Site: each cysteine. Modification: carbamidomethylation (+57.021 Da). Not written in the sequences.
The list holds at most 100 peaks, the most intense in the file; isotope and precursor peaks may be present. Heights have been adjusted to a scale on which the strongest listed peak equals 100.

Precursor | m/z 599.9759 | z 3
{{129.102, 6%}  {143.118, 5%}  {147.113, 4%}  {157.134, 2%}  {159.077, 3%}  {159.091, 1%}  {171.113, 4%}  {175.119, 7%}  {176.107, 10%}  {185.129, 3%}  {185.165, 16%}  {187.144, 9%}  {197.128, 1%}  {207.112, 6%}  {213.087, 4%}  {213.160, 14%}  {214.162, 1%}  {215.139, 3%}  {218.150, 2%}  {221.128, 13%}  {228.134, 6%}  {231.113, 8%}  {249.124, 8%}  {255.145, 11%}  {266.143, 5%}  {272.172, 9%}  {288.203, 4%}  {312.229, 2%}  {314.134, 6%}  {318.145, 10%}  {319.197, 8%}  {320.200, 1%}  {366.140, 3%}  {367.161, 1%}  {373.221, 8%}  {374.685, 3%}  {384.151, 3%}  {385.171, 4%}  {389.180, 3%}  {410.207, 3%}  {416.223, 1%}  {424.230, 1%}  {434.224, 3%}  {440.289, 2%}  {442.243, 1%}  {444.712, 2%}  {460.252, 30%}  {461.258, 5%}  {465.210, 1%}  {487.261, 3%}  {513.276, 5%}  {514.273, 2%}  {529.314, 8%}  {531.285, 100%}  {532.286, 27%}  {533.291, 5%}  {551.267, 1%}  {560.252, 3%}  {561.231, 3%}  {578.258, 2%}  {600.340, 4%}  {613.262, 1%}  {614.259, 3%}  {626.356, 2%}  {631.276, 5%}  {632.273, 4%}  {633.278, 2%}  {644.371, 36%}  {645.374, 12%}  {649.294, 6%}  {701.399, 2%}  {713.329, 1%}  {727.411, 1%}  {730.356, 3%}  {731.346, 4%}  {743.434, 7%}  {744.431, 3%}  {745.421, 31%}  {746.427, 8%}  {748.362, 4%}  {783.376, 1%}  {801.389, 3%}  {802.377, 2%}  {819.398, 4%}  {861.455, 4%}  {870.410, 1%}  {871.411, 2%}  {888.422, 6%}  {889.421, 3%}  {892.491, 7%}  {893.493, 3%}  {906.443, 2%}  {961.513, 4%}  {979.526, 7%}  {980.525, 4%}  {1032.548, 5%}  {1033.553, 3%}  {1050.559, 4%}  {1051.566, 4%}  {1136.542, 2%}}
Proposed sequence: FTSNGAAVASFTIASTPR
How sure: firm
Modifications: none | Formula: C79H124N22O26 | Monoisotopic mass: 1796.9057 Da | Mass error: +0.1 ppm | Matched intensity: 72% | Cleavages seen: 13 of 17 | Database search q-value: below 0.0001 | Protein: Single-stranded DNA-binding protein (ssb, Q0RAR5) | Organism: Frankia alni | Order not shown by the fragments: F1-T2, S3-A6
Peak annotations: [(143.118, "internal-AV-CO"), (157.134, "internal-IA-CO"), (159.077, "internal-AS"), (171.113, "internal-AV"), (175.119, "y1"), (185.129, "internal-IA"), (187.144, "internal-TI-CO"), (197.128, "internal-TI-H2O"), (215.139, "internal-TI"), (221.128, "a2"), (231.113, "b2-H2O"), (249.124, "b2"), (255.145, "y2-NH3"), (272.172, "y2"), (318.145, "b3-H2O"), (373.221, "y3"), (442.243, "y4-H2O"), (460.252, "y4"), (461.258, "y4 iso1"), (513.276, "y5-H2O"), (531.285, "y5"), (532.286, "y5 iso1"), (533.291, "y5 iso2"), (560.252, "b6-H2O"), (561.231, "b6-NH3"), (578.258, "b6"), (626.356, "y6-H2O"), (631.276, "b7-H2O"), (644.371, "y6"), (645.374, "y6 iso1"), (649.294, "b7"), (727.411, "y7-H2O"), (730.356, "b8-H2O"), (731.346, "b8-NH3"), (745.421, "y7"), (746.427, "y7 iso1"), (748.362, "b8"), (801.389, "b9-H2O"), (802.377, "b9-NH3"), (819.398, "b9"), (888.422, "b10-H2O"), (889.421, "b10-H2O iso1"), (892.491, "y8"), (893.493, "y8 iso1"), (906.443, "b10"), (961.513, "y9-H2O"), (979.526, "y9"), (980.525, "y9 iso1"), (1032.548, "y10-H2O"), (1033.553, "y10-H2O iso1"), (1050.559, "y10"), (1051.566, "y10 iso1"), (1136.542, "b12-H2O")]

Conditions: Derived from Frankia alni ACN14a. The sample: strain: ACN14a. Digestion enzyme: trypsin. Recorded on Q Exactive.